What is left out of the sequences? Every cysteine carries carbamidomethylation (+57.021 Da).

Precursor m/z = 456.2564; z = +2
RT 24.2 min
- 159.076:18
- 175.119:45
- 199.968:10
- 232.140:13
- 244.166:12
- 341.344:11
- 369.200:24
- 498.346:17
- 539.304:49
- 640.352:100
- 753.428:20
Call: SAITGIHGR (99%)
Modifications: none; Calculated monoisotopic mass: 910.4985 Da; Explained intensity: 82%; Backbone bonds with an ion: 6 of 8; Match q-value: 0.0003; From protein: phosphopyruvate hydratase (ENO1, B8BZT5)
Assignments:
175.12 y1
232.14 y2
369.20 y3
539.30 y5
640.35 y6
159.08 b2
244.17 a3

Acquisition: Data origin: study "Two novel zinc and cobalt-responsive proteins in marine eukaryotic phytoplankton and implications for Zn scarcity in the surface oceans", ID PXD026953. Proteins were proteolysed with trypsin. The experiment used Q Exactive as its mass spectrometer.